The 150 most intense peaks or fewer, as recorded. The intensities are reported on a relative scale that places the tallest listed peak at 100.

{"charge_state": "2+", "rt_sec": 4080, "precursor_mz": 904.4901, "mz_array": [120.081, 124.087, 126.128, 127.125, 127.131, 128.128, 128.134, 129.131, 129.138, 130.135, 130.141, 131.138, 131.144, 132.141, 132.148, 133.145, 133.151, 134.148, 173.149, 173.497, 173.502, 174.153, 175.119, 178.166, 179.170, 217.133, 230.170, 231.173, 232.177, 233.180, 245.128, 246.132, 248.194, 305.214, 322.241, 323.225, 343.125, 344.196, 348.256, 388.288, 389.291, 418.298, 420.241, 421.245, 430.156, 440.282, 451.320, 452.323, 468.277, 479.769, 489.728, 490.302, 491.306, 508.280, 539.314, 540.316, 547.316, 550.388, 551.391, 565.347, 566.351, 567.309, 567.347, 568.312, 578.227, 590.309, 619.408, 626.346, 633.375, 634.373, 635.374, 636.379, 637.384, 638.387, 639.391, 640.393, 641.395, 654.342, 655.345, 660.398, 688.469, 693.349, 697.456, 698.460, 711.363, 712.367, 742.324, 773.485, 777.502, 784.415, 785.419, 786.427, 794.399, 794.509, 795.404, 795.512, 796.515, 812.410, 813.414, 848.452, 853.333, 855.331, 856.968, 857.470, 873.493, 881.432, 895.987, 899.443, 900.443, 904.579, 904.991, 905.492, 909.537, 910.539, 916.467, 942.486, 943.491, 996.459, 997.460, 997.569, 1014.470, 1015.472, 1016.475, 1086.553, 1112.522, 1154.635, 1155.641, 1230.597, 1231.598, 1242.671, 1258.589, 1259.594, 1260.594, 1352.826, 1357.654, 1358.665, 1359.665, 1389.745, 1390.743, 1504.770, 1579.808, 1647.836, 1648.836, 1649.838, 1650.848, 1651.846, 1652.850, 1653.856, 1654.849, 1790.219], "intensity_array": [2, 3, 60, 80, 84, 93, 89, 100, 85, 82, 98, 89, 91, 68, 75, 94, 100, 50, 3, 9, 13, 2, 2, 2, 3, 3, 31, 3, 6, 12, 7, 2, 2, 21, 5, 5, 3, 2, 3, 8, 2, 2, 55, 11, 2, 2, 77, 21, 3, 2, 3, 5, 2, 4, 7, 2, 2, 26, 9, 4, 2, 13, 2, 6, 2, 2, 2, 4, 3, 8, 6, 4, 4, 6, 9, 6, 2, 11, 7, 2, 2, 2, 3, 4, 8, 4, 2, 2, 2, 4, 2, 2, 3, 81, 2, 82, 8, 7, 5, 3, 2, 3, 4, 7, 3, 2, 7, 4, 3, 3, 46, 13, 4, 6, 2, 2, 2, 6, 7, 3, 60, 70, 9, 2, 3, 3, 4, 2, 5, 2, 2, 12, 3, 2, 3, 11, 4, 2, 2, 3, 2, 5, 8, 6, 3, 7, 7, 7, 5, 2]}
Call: [TMTpro]-DFSGTSDPFVK[TMTpro] (99%)
Modified residues: a TMTpro tag on the N-terminus and a TMTpro tag on K11 | Molecular formula: C70[13C]14H128N14[15N]4O25 | Monoisotopic mass: 1806.9649 Da | Precursor mass error: +0.4 ppm | Cleavages seen: 10 of 10 | Protein: Synaptotagmin-7 (Syt7, Q62747) | Organism: Rattus norvegicus
Ion assignments:
129.13 reporter
133.15 reporter
130.14 reporter
133.15 reporter
128.13 reporter
131.14 reporter
128.13 reporter
131.14 reporter
129.14 reporter
127.13 reporter
795.51 y4 iso1
130.14 reporter
794.51 y4
127.13 reporter
451.32 y1
132.15 reporter
1015.47 b7 iso1
132.14 reporter
1014.47 b7
126.13 reporter
420.24 b1
134.15 reporter
550.39 y2
305.21 whole tag
452.32 y1 iso1
567.31 b2
421.25 b1 iso1
654.34 b3
1016.48 b7 iso2
551.39 y2 iso1
796.52 y4 iso2
711.36 b4
245.13 internal-PF
812.41 b5
997.46 b7-H2O iso1
655.35 b3 iso1
539.31 a2
568.31 b2 iso1
996.46 b7-H2O
813.41 b5 iso1
909.54 y5
626.35 a3
784.42 a5
899.44 b6
1155.64 y8 iso1
712.37 b4 iso1
900.44 b6 iso1
697.46 y3
217.13 internal-PF-CO
794.40 b5-H2O
1154.64 y8
1357.65 b10
785.42 a5 iso1
120.08 imm F
1258.59 b9
344.20 internal-PFV
795.40 b5-H2O iso1
1230.60 a9
881.43 b6-H2O
246.13 internal-PF iso1
540.32 a2 iso1
693.35 b4-H2O
786.43 a5 iso2

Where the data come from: Sample: Rattus norvegicus. The digestion used trypsin. Mass spectrometer Orbitrap Fusion, fragmentation HCD.